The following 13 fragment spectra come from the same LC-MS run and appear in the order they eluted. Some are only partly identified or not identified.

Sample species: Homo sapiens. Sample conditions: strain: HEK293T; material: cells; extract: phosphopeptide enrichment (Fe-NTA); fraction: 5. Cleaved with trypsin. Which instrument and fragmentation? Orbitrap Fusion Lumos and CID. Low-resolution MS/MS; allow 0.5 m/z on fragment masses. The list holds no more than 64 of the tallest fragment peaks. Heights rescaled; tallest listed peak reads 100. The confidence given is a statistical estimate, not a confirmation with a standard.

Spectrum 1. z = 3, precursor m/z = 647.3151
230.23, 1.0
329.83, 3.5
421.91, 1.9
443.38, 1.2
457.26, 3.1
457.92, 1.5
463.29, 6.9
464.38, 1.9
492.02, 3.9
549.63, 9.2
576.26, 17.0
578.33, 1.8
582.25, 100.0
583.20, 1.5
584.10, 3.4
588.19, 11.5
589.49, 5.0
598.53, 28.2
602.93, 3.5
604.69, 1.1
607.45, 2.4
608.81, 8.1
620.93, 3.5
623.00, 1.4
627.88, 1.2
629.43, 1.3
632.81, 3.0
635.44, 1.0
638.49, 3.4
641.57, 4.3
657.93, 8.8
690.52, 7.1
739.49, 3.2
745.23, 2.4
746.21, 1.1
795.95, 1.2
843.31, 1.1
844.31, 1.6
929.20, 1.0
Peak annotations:
- y2, 463.29
- y4, 745.23
- b2²⁺, 329.83
- b5²⁺, 457.26
- b7²⁺, 598.53
- b9²⁺, 739.49
- b6-H3PO4²⁺, 492.02
- b7-H2O²⁺, 589.49
- b9-H3PO4²⁺, 690.52
- y7²⁺ or b7-H3PO4²⁺, 549.63
- y2+i, 464.38
- y4+i, 746.21
Top candidate: (tmt)-K(tmt)APSAS(ph)DS(ph)DSK(tmt)
Posterior probability: 0.95
Runners-up: none in contention

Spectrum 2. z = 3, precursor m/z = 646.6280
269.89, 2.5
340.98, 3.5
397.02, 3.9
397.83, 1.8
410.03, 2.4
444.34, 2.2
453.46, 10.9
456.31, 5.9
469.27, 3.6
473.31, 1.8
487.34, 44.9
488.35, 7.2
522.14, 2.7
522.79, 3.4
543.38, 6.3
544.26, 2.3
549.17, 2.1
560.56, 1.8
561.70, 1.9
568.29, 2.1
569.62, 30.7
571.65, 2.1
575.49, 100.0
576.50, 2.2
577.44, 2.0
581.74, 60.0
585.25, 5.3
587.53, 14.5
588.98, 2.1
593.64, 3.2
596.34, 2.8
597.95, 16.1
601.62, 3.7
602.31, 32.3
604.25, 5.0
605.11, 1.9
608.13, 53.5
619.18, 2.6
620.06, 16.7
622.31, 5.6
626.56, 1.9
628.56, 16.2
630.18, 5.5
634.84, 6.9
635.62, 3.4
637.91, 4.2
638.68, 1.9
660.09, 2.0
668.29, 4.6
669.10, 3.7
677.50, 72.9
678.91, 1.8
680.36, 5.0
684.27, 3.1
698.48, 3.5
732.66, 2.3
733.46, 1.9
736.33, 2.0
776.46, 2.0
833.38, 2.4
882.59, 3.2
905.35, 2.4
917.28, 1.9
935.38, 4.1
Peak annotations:
- y4, 456.31
- y5, 543.38
- y6, 680.36
- y8²⁺, 453.46
- y12²⁺, 677.50
- b3, 585.25
- b10²⁺, 698.48
- b14²⁺, 882.59
- y11-H2O²⁺, 620.06
- b3-H3PO4, 487.34
- b7-H3PO4, 935.38
- b14-H3PO4²⁺, 833.38
- y12-H3PO4²⁺ or y11²⁺, 628.56
- b3-H3PO4+i, 488.35
- y5+i, 544.26
Top candidate: (tmt)-TSS(ph)PPSS(ph)PQHSPALR
Posterior probability: 0.40
Runners-up: (tmt)-T(ph)SSPPSS(ph)PQHSPALR (confidence 0.15); (tmt)-TS(ph)SPPSS(ph)PQHSPALR (confidence 0.15); (tmt)-TSSPPS(ph)S(ph)PQHSPALR (confidence 0.10)
Localization is not certain.

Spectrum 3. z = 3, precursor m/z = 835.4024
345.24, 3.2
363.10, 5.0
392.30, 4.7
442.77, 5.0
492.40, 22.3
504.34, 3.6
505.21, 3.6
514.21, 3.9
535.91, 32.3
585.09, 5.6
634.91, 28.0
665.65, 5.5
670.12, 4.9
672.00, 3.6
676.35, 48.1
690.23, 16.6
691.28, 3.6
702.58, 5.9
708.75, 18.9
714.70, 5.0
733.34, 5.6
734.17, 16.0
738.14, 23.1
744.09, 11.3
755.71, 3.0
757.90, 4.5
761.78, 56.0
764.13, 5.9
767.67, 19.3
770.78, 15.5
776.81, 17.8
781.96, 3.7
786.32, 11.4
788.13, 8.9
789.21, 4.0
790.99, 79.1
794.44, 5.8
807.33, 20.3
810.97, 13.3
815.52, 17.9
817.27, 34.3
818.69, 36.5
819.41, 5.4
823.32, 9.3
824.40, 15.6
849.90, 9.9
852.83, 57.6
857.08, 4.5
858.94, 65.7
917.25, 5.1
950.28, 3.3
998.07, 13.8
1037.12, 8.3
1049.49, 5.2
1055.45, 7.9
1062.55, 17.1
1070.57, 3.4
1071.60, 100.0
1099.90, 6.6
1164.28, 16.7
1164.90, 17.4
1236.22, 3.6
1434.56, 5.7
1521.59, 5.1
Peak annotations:
- y4, 363.10
- y7, 690.23
- y10, 1055.45
- y11, 1236.22
- y13, 1434.56
- y14, 1521.59
- b3²⁺, 392.30
- b4²⁺, 442.77
- b6, 1070.57
- b6²⁺, 535.91
- b8²⁺, 634.91
- b11²⁺, 824.40
- b15²⁺, 1071.60
- b16²⁺, 1099.90
- b17²⁺, 1164.90
- y4-H2O, 345.24
- b9-H3PO4²⁺, 676.35
- b11-H2O²⁺, 815.52
- b12-H3PO4²⁺, 858.94
- b14-H2O²⁺, 998.07
- b15-H2O²⁺, 1062.55
- b5²⁺ or y5, 492.40
- y7+i, 691.28
Top candidate: (tmt)-K(tmt)PVTVSPTT(ph)PTS(ph)PTEGEAS
Posterior probability: 0.90
Runners-up: none in contention

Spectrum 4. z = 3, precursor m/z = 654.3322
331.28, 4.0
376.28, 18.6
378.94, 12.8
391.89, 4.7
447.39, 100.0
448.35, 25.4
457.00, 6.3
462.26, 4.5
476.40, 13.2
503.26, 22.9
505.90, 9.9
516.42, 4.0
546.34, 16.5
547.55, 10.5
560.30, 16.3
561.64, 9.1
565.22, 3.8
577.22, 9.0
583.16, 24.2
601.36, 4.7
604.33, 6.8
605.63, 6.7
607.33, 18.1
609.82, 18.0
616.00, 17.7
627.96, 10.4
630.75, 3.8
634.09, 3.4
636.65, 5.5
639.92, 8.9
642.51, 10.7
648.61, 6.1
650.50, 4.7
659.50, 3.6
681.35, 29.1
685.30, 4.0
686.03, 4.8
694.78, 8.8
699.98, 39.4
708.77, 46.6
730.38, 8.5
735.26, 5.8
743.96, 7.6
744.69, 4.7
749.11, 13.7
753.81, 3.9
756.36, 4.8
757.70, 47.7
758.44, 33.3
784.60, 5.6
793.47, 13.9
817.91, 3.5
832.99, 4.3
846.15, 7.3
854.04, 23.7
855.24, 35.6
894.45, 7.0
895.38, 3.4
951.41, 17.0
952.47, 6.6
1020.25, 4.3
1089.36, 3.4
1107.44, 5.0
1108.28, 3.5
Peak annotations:
- y1, 376.28
- y2, 447.39
- y3, 546.34
- y5²⁺, 378.94
- y6²⁺, 462.26
- y7²⁺, 505.90
- b1, 331.28
- b7, 951.41
- b7²⁺, 476.40
- b12²⁺, 757.70
- b13²⁺, 793.47
- y7-H3PO4²⁺, 457.00
- b5-H3PO4, 685.30
- b9-H3PO4, 1107.44
- b11²⁺ or b12-H3PO4²⁺, 708.77
- y2+i, 448.35
- b7+i, 952.47
- b9-H3PO4+i, 1108.28
Top candidate: (tmt)-TPTSS(ph)PASS(ph)PLVAK(tmt)
Posterior probability: 0.65
Runners-up: (tmt)-TPTS(ph)SPASS(ph)PLVAK(tmt) (confidence 0.15); (tmt)-TPT(ph)SSPASS(ph)PLVAK(tmt) (confidence 0.10); (tmt)-T(ph)PTSSPASS(ph)PLVAK(tmt) (confidence 0.05)
Localization is not certain.

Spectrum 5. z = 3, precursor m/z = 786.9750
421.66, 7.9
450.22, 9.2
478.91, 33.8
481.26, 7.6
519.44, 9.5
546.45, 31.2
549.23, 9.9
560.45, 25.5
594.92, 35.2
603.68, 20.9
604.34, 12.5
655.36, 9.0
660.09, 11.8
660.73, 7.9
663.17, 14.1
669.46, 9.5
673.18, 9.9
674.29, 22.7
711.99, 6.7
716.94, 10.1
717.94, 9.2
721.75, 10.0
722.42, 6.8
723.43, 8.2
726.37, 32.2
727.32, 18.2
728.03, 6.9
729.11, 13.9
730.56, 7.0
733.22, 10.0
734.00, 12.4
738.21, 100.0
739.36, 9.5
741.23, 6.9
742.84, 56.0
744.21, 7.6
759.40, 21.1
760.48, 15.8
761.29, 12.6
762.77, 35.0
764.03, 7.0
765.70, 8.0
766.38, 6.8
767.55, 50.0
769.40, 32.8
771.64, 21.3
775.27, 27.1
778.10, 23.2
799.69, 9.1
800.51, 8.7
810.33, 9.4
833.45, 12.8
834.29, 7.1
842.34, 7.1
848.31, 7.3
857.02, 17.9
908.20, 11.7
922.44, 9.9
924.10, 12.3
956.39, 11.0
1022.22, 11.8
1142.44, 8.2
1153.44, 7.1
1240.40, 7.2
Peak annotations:
- y7, 908.20
- y8, 1022.22
- y9, 1153.44
- y10, 1240.40
- y13²⁺, 759.40
- b3, 481.26
- b6, 842.34
- b6²⁺, 421.66
- b7²⁺, 450.22
- b8, 956.39
- b8²⁺, 478.91
- b9²⁺, 560.45
- b10²⁺, 603.68
- b11²⁺, 669.46
- b12²⁺, 726.37
- b13²⁺, 799.69
- b14²⁺, 857.02
- b15²⁺, 922.44
- y5-H3PO4, 549.23
- y6-H3PO4, 663.17
- y6-NH3, 744.21
- y7-H3PO4, 810.33
- y10-H3PO4, 1142.44
- b10-H2O²⁺, 594.92
Top candidate: (tmt)-GGHMDDGGYSMNFNMSS(ph)SR
Posterior probability: 0.35
Runners-up: (tmt)-GGHMDDGGYSMNFNMSSS(ph)R (confidence 0.30); (tmt)-GGHMDDGGYSMNFNMS(ph)SSR (confidence 0.30)
Localization is not certain.

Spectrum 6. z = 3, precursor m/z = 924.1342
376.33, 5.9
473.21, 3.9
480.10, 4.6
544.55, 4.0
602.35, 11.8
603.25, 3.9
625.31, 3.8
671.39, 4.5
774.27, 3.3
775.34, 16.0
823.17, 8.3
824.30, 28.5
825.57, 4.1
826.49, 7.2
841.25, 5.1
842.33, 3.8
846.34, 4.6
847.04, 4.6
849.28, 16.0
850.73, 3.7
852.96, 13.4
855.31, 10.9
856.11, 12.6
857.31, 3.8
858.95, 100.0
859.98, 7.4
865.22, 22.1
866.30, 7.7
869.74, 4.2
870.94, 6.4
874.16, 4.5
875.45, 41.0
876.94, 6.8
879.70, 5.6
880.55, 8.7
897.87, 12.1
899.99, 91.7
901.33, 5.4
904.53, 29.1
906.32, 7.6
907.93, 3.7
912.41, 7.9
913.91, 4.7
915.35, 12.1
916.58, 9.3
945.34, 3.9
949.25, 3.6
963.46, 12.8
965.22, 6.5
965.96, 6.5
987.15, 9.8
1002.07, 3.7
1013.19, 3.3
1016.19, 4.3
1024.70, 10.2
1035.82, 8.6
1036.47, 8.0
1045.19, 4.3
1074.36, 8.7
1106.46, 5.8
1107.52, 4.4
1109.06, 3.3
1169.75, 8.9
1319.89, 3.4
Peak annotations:
- y1, 376.33
- y3, 602.35
- y6, 963.46
- b3, 625.31
- b5, 841.25
- y4-H3PO4, 671.39
- y5-NH3, 849.28
- y16-H3PO4²⁺, 1024.70
- b8-H2O, 1106.46
- b13-H3PO4²⁺, 855.31
- y10²⁺ or y11-H3PO4²⁺, 775.34
- y3+i, 603.25
- b8-H2O+i, 1107.52
Top candidate: (tmt)-S(ph)LDSEPSVPSAAK(tmt)PPS(ph)PEK(tmt)
Posterior probability: 0.90
Runners-up: (tmt)-SLDS(ph)EPSVPSAAK(tmt)PPS(ph)PEK(tmt) (confidence 0.10)
Localization is not certain.

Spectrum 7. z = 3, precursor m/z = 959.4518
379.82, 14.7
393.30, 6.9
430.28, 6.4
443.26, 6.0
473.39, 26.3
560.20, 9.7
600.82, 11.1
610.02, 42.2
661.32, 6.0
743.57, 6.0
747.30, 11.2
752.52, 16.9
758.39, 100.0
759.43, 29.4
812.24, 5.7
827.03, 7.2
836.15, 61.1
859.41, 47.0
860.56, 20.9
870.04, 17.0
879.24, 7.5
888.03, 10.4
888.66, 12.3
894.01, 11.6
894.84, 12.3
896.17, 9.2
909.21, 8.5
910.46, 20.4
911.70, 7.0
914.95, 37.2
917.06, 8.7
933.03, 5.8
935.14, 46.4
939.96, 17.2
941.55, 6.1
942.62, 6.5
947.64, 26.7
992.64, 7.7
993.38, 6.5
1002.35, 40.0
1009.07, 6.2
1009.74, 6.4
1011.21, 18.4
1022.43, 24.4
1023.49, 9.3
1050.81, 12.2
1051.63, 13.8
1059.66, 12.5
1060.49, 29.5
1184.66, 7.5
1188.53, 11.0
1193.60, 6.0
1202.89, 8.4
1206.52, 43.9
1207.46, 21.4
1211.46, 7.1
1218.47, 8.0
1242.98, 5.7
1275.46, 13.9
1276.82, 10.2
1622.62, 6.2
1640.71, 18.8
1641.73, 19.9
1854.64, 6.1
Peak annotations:
- y3, 560.20
- y4, 661.32
- y5, 758.39
- y5²⁺, 379.82
- y6, 859.41
- y6²⁺, 430.28
- y7, 1022.43
- y9²⁺, 610.02
- y12²⁺, 752.52
- y13²⁺, 836.15
- b1, 393.30
- b8, 1206.52
- b14, 1854.64
- b19²⁺, 1202.89
- y12-H2O²⁺, 743.57
- y13-H2O²⁺, 827.03
- b5-H3PO4, 747.30
- b8-H2O, 1188.53
- b9-H3PO4, 1275.46
- b16-H3PO4²⁺, 1011.21
- b17-H3PO4²⁺, 1059.66
- y2 or b7-H3PO4²⁺, 473.39
- b16-H2O²⁺ or y17-H3PO4²⁺, 1050.81
- y5+i, 759.43
- y6+i, 860.56
- y7+i, 1023.49
- b8+i, 1207.46
Top candidate: (tmt)-YSPTS(ph)PTYS(ph)PTSPVYTPTSPK(tmt)
Posterior probability: 0.60
Runners-up: (tmt)-YSPTS(ph)PT(ph)YSPTSPVYTPTSPK(tmt) (confidence 0.10); (tmt)-YSPTS(ph)PTYSPTS(ph)PVYTPTSPK(tmt) (confidence 0.05); (tmt)-YS(ph)PTSPTYS(ph)PTSPVYTPTSPK(tmt) (confidence 0.05)
Localization is not certain.

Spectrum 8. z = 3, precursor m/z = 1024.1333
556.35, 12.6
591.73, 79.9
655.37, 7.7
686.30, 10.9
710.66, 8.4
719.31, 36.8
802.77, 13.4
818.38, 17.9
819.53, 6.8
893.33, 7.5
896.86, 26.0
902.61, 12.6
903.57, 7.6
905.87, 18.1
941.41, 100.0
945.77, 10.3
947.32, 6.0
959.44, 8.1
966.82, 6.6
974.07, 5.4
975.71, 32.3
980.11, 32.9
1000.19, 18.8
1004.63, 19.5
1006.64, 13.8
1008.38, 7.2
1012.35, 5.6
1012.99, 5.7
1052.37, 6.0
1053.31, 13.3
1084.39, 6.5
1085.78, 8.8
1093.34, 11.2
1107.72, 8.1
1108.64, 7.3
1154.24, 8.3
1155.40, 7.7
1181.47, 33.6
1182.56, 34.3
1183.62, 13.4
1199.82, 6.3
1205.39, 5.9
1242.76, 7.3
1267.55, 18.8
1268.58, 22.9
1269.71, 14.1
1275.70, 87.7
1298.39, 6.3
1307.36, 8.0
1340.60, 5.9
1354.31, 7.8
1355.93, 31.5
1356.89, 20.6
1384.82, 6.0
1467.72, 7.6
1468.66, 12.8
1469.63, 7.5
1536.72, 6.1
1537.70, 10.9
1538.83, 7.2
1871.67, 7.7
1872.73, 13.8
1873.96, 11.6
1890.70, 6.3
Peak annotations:
- y6, 686.30
- y10, 1084.39
- y11, 1181.47
- y11²⁺, 591.73
- y14²⁺, 719.31
- y15²⁺, 802.77
- y17²⁺, 902.61
- y18²⁺, 959.44
- b9, 1267.55
- b11, 1467.72
- b15²⁺, 945.77
- b18²⁺, 1085.78
- y17-H2O²⁺, 893.33
- b12-H3PO4, 1536.72
- b15-H3PO4²⁺, 896.86
- y21²⁺ or b8, 1154.24
Top candidate: (tmt)-NSNMSDEFISLS(ph)PGTPPSTLSSSSYR
Posterior probability: 0.70
Runners-up: (tmt)-NSNMSDEFISLSPGT(ph)PPSTLSSSSYR (confidence 0.15)
Localization is not certain.

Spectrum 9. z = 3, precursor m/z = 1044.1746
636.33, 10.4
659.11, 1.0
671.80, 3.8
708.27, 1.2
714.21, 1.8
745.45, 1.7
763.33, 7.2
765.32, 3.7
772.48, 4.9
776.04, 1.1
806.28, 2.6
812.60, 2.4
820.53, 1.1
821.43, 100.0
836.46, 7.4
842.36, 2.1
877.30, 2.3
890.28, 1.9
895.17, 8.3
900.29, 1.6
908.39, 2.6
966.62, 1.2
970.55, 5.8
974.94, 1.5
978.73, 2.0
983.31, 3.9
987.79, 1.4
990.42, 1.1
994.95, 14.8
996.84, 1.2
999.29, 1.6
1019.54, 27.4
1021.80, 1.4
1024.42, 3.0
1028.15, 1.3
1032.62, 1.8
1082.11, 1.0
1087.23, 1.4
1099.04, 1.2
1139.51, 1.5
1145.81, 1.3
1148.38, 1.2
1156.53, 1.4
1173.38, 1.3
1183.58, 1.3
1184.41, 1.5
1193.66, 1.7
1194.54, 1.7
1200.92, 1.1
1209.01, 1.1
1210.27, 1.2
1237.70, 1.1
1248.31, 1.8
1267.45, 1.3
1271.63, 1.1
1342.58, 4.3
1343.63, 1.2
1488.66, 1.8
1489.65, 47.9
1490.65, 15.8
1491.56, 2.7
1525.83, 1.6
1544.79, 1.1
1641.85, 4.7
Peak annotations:
- y3, 636.33
- y4, 765.32
- y5, 836.46
- y12, 1641.85
- y12²⁺, 821.43
- y13²⁺, 895.17
- b5, 842.36
- b6, 970.55
- b11, 1489.65
- y12-H3PO4²⁺, 772.48
- b11+i, 1490.65
Top candidate: (tmt)-NQEIQQGEDAFPPSS(ph)PLFAEPYK(tmt)
Posterior probability: 0.85
Runners-up: (tmt)-NQEIQQGEDAFPPS(ph)SPLFAEPYK(tmt) (confidence 0.15)
Localization is not certain.

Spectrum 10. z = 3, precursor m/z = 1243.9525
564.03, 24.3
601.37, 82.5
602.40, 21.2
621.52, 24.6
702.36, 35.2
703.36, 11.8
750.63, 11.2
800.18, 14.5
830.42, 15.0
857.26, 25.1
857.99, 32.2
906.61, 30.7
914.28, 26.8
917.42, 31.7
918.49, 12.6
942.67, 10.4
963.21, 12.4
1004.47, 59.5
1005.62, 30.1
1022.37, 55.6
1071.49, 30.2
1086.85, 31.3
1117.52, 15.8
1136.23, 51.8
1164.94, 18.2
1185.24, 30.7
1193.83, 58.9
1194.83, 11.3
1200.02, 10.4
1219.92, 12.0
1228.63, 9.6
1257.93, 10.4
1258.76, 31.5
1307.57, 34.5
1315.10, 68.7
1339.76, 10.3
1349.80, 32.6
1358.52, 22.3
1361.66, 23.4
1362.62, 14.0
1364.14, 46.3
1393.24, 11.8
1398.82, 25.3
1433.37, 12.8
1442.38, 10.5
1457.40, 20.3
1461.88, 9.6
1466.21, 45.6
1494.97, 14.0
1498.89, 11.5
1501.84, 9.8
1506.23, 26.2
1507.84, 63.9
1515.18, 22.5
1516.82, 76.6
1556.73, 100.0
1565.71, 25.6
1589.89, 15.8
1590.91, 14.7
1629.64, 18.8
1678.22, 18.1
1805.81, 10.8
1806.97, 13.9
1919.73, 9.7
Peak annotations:
- y3, 601.37
- y4, 702.36
- y5, 830.42
- y6, 917.42
- y7, 1004.47
- y8, 1117.52
- y10, 1361.66
- y12, 1589.89
- y14, 1805.81
- y24²⁺, 1629.64
- b4, 942.67
- b7, 1339.76
- b11²⁺, 906.61
- b12²⁺, 963.21
- b14²⁺, 1071.49
- b16²⁺, 1185.24
- b18²⁺, 1307.57
- b19²⁺, 1364.14
- b22²⁺, 1515.18
- b23²⁺, 1565.71
- b25²⁺, 1678.22
- y9-H2O, 1228.63
- b6-H3PO4²⁺, 564.03
- b7-H3PO4²⁺, 621.52
- b9-H3PO4²⁺, 750.63
- b10-H3PO4²⁺, 800.18
- b11-H3PO4²⁺, 857.26
- b12-H3PO4²⁺, 914.28
- b14-H3PO4²⁺, 1022.37
- b16-H3PO4²⁺, 1136.23
- b17-H3PO4²⁺, 1193.83
- b18-H3PO4²⁺, 1257.93
- b19-H3PO4²⁺, 1315.10
- b20-H3PO4²⁺, 1358.52
- b22-H3PO4²⁺, 1466.21
- y24³⁺ or b15-H3PO4²⁺, 1086.85
- y3+i, 602.40
- y4+i, 703.36
- y6+i, 918.49
- y7+i, 1005.62
- y10+i, 1362.62
- y12+i, 1590.91
- y14+i, 1806.97
Top candidate: (tmt)-IEK(tmt)LS(ph)DDEEVDITDEVDELSSQTPQK(tmt)
Posterior probability: 0.99
Runners-up: none in contention

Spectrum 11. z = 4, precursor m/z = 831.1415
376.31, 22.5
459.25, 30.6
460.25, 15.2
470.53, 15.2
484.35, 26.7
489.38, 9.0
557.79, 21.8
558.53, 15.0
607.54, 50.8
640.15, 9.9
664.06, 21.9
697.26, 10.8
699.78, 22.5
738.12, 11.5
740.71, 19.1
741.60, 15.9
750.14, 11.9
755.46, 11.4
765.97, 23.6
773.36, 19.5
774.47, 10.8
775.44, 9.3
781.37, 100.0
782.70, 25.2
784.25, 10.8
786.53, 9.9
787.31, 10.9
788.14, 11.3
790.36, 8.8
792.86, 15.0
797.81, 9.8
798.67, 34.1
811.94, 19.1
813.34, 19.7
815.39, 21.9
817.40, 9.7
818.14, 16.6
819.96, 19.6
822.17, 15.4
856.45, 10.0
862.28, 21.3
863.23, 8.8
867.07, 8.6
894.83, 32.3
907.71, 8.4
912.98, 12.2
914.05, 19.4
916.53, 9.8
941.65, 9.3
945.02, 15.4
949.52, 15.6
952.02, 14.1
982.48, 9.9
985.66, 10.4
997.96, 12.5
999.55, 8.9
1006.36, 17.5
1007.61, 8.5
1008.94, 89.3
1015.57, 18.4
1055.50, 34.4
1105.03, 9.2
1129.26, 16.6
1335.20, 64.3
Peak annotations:
- y6, 738.12
- b5, 773.36
- b7²⁺, 484.35
- b8²⁺, 557.79
- b9²⁺, 607.54
- b10²⁺, 664.06
- b12²⁺, 750.14
- b15²⁺, 907.71
- b17²⁺, 1015.57
- b20³⁺, 781.37
- y17-H3PO4²⁺, 914.05
- y21-H3PO4²⁺, 1129.26
- y7-H3PO4 or b5-H2O, 755.46
- b5+i, 774.47
Top candidate: (tmt)-DSLLDGHFVLATLSDTDSHSQDLGS(ph)PER
Posterior probability: 0.95
Runners-up: none in contention

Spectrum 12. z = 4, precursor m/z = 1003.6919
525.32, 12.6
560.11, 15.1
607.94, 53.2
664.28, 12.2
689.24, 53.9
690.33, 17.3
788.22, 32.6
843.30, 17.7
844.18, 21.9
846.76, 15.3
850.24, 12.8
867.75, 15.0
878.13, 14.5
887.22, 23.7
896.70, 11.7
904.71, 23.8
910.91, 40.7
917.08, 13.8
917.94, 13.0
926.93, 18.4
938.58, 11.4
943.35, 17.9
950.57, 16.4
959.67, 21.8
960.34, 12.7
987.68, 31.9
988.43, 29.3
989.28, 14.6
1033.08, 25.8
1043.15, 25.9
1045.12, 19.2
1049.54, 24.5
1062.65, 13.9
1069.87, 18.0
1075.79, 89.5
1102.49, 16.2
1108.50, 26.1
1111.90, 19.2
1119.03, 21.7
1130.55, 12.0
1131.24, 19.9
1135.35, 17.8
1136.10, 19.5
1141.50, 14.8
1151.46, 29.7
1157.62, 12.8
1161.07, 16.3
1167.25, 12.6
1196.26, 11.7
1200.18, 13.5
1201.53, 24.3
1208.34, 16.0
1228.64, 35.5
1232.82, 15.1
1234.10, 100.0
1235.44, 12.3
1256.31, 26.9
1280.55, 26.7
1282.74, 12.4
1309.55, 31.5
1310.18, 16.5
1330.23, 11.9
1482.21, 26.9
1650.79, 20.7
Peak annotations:
- y5, 560.11
- y6, 689.24
- y7, 788.22
- y9, 988.43
- y10, 1135.35
- b6²⁺, 607.94
- b12²⁺, 987.68
- b17³⁺, 844.18
- b18²⁺, 1330.23
- b18³⁺, 887.22
- b19³⁺, 910.91
- y15²⁺ or b10²⁺, 846.76
- b28³⁺ or b17-H2O²⁺, 1256.31
- y6+i, 690.33
- y9+i, 989.28
Top candidate: (tmt)-QQFHSK(tmt)PVDS(ph)DS(ph)DDDPLEAFM(ox)AEVEDQAAR
Posterior probability: 0.70
Runners-up: (tmt)-QQFHS(ph)K(tmt)PVDS(ph)DSDDDPLEAFM(ox)AEVEDQAAR (confidence 0.15); (tmt)-QQFHS(ph)K(tmt)PVDSDS(ph)DDDPLEAFM(ox)AEVEDQAAR (confidence 0.10)
Localization is not certain.

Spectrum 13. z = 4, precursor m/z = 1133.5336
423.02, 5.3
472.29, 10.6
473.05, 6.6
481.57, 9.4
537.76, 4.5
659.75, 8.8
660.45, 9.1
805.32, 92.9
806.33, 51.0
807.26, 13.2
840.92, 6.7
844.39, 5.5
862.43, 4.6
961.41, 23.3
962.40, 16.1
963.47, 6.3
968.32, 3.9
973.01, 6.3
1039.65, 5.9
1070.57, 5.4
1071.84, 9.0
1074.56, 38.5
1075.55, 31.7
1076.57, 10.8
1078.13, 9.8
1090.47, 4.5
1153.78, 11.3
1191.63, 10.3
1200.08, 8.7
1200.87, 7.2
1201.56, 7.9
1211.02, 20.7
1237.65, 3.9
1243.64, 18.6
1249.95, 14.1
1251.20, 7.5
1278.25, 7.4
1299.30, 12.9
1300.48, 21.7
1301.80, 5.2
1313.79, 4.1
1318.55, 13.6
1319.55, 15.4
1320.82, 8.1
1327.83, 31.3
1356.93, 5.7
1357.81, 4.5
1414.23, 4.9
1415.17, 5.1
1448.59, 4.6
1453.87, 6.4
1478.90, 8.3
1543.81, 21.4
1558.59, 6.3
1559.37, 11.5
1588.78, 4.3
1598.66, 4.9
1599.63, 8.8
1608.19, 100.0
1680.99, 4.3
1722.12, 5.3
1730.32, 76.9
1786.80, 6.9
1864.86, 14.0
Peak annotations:
- y6, 805.32
- y8, 961.41
- y9, 1090.47
- y11, 1318.55
- y11²⁺, 659.75
- b6, 862.43
- b8, 1074.56
- b8²⁺, 537.76
- b19²⁺, 1200.08
- b21²⁺, 1299.30
- b6-H2O, 844.39
- b14-H3PO4²⁺, 840.92
- b20²⁺ or b21-H3PO4²⁺, 1249.95
- y6+i, 806.33
- y8+i, 962.40
- b8+i, 1075.55
Top candidate: (tmt)-SVPTFTVIPEGPRS(ph)PS(ph)PLM(ox)VVDNEEEPMEGVPLEQYR
Posterior probability: 0.90
Runners-up: none in contention